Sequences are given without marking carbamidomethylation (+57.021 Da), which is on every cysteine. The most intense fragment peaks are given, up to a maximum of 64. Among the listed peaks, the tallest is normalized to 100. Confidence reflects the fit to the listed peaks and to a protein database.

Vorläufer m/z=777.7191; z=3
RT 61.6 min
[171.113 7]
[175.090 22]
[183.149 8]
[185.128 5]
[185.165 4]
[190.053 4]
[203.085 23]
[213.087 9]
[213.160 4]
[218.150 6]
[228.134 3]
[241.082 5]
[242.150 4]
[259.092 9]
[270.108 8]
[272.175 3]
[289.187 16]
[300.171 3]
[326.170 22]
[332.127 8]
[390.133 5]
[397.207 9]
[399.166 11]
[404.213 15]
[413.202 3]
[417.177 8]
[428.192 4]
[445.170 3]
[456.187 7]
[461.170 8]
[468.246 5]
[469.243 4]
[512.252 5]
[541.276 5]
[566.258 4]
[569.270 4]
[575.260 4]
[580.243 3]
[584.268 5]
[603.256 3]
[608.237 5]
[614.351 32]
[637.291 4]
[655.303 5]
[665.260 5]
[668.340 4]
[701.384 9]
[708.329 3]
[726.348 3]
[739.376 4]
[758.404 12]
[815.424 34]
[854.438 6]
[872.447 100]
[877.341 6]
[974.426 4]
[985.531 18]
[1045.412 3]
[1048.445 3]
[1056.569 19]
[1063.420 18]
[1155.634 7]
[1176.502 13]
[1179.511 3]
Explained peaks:
int VA 171.113
a2 175.090
int AI 185.128
int IV-CO 185.165
b2 203.085
int PD 213.087
int IV 213.160
y2 218.150
int IGG 228.134
int EE-H2O 241.082
int AIG 242.150
int EE 259.092
int GPD 270.108
int WI-CO 272.175
y3 289.187
int WI 300.171
int PID 326.170
b3 332.127
int MEE 390.133
int PIDA 397.207
int PDW 399.166
y4 404.213
int SPID 413.202
int FGPD 417.177
int GPDW 456.187
b4 461.170
int PIDAA 468.246
int PDWI 512.252
a5 580.243
b5 608.237
y6 614.351
b6 665.260
y7 701.384
y8 758.404
y9 815.424
y10-H2O 854.438
y10 872.447
b8 877.341
y11 985.531
b9-H2O 1045.412
y12 1056.569
b9 1063.420
y13 1155.634
b10 1176.502
Sequence: AMEEFGPDWIVAIGGGSPIDAAK
Match probability: 0.99
Elemental formula: C105H159N25O33S
Intensity explained: 86%
Cleavages seen: 18 of 22
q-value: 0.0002
Protein: Alcohol dehydrogenase, iron-dependent (adhE, C7GES6)
Taxon: Roseburia intestinalis
Precursor neutral mass: 2330.135 Da

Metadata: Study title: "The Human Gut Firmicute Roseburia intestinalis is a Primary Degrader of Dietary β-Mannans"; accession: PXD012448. The biological source of the sample is Roseburia intestinalis L1-82. Experimental condition: strain: L1-82; genome: PRJNA30005; medium: YCFA with 0.5% acetylated galactoglucomannan; time: mid-exponential phase. The protease used was trypsin. The peptide ions were fragmented by HCD; the mass spectrometer was Q Exactive.